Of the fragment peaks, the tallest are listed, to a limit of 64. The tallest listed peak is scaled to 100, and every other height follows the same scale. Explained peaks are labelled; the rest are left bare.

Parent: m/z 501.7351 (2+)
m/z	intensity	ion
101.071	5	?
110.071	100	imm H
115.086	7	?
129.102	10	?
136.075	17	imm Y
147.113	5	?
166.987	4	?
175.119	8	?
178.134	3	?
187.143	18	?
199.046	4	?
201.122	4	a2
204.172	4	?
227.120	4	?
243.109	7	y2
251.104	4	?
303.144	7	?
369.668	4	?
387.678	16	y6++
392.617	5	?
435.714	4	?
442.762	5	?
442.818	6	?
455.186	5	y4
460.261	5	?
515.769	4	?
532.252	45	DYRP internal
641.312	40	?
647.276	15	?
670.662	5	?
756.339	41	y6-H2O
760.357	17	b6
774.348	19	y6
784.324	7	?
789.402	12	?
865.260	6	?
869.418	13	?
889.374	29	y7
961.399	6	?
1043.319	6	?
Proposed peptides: {"IDYRPDHS": "very likely"}
Mass error: -1.0 ppm | Intensity explained: 57% | Bond coverage: 4 of 7 | Precursor neutral mass: 1001.456 Da | Residues the ladder does not order: Y3-R4, P5-D6, H7-S8

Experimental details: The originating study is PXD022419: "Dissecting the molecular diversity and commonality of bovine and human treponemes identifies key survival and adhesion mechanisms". Conditions of this sample: material: cell pellet. Cleavage enzyme: trypsin. Acquired on Q Exactive.